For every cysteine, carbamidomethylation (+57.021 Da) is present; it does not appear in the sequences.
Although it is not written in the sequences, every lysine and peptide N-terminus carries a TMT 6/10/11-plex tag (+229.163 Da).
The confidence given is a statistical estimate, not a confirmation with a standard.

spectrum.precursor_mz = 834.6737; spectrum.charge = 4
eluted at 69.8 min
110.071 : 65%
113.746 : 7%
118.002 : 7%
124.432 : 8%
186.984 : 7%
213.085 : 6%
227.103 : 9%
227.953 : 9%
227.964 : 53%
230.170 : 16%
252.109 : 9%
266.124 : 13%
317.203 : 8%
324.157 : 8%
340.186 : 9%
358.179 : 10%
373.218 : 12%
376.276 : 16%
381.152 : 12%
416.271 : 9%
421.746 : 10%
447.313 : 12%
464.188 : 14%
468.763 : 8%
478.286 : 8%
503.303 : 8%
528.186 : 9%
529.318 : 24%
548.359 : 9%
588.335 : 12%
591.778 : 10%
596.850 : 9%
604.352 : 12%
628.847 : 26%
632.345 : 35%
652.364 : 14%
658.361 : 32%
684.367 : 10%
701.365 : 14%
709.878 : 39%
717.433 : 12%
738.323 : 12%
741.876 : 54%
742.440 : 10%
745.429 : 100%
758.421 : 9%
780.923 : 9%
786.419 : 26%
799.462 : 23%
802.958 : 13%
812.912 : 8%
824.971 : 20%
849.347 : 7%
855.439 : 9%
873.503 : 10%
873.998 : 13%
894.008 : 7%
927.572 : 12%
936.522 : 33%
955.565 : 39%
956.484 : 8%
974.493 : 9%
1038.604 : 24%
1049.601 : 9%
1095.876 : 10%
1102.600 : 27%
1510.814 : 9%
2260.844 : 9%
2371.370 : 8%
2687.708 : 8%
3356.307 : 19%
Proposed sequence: IGEEQSTEDAEDGPPELLFIHGGHTAK (confidence 99%)
Modified residues: only the fixed ones
Chemical formula: C140[13C]8H229N35[15N]2O50
Precursor mass error: -2.0 ppm
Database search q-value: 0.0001
Protein: Chromatin assembly factor 1 p55 subunit (Caf1-55, Q24572)
Position in protein: 354-380
Protein's organism: Drosophila melanogaster
Order not shown by the fragments: I1-E3, S6-T7, E8-G13, P15-F19, G23-H24
Assignments:
imm H 110.071
whole tag 230.170
int. HGG 252.109
int. PPE 324.157
int. PEL 340.186
y(1) 376.276
y(2) 447.313
y(7)^2 468.763
b(3) 529.318
y(3) 548.359
b(4) 658.361
y(5) 742.440
a(5) 758.421
b(5) 786.419
y(6) 799.462
y(13)^2 824.971
b(6)-18 855.439
y(14)^2 873.503
y(14)^2 M+1 873.998
y(7) 936.522
b(7)-18 956.484
b(7) 974.493
y(8) 1049.601

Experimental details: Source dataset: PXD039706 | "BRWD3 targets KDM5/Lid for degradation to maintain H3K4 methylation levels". This one is from Drosophila melanogaster. Sample conditions: material: embryos; time: 18-24 h after egg laying; extract: anti-HA immunoprecipitation; mixed conditions: BRWD3-HA IP and Oregon-R control IP, 3 replicates each. The protease here was trypsin. Acquisition details: instrument Orbitrap Fusion, fragmentation HCD.